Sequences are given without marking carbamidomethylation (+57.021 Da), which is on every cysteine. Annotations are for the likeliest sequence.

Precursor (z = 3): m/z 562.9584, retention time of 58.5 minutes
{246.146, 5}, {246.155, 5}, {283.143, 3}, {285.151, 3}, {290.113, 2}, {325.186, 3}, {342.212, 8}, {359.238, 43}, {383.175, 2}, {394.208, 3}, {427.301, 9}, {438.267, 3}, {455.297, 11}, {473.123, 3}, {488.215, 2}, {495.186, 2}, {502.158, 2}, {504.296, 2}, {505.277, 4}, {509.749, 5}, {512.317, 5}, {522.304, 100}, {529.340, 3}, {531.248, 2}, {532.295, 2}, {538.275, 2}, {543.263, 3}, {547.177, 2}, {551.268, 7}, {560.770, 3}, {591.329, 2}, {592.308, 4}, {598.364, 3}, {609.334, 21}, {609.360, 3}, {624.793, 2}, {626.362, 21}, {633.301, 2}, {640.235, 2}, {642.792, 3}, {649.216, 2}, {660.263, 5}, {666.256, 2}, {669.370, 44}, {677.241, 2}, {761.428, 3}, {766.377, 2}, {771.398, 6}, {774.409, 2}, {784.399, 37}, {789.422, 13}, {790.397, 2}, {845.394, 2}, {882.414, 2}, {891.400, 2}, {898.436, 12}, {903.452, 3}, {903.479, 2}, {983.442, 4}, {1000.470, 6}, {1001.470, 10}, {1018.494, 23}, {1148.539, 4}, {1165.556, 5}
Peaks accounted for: 246.155 [y2], 359.238 [y3], 522.304 [y4], 669.370 [y5], 784.399 [y6], 898.436 [y7], 531.248 [y8²⁺], 342.212 [b3], 455.297 [b4], 512.317 [b5], 626.362 [b6], 789.422 [b7], 903.479 [b8], 1018.494 [b9], 509.749 [b9²⁺], 1165.556 [b10], 505.277 [y4-NH3], 766.377 [y6-H2O], 325.186 [b3-NH3], 438.267 [b4-NH3], 609.334 [b6-NH3], 1000.470 [b9-H2O], 1001.470 [b9-NH3], 1148.539 [b10-NH3], 427.301 [a4], 598.364 [a6], 761.428 [a7]
Leading candidate: KVNLGNYNDFYIAR
How sure: almost certain, 99%
PTMs: none | Calculated mass: 1685.8526 Da | Precursor error: +0.5 ppm | Share of listed intensity explained: 80% | Backbone bonds with an ion: 10 of 13 | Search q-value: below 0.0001 | Protein: Dipeptidyl-peptidase-4 (SAMN05444388_101522, A0A1M5GQZ5) | Position in protein: 264-277 | Organism: Flavobacterium johnsoniae | Precursor neutral mass: 1685.853 Da

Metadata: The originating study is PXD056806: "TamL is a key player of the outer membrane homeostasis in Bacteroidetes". Origin (species): Flavobacterium johnsoniae. Conditions of this sample: medium: CYE medium. The protease used was trypsin. Source instrument: timsTOF Pro.